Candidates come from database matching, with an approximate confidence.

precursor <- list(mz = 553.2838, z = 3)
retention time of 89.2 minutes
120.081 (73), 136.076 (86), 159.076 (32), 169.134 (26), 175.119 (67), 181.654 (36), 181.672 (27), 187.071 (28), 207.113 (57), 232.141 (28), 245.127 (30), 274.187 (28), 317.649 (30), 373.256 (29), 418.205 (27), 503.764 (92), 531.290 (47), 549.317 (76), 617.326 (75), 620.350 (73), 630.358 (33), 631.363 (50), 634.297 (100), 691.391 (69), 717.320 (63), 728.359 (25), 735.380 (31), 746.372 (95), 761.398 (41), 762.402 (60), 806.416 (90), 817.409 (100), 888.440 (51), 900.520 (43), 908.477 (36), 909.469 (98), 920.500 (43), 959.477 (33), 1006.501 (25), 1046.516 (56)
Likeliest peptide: GELAQISAAAEDEVVR, probability 99%
PTMs: none | Precursor error: -1.4 ppm | Intensity explained: 29% | Backbone bonds with an ion: 10 of 15 | Taxon: Mycobacterium tuberculosis
Identified fragments: a2 at 159.076; y1 at 175.119; b2 at 187.071; y2 at 274.187; y3 at 373.256; y5 at 617.326; y6-18 at 728.359; y6 at 746.372; y7 at 817.409; y8 at 888.440; y9 at 959.477; y10 at 1046.516
Probable second peptide in the scan: LHNAVAEAYAAGFLGR, charge 3, m/z 553.96; its peaks: y2 at 232.141; y5 at 549.317; y6 at 620.350; y7 at 691.391; b7 at 735.380; b8 at 806.416

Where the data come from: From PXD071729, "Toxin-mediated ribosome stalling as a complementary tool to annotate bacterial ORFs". Taxon: Mycobacterium tuberculosis H37Rv. Digest: trypsin. The instrument used was Orbitrap Eclipse.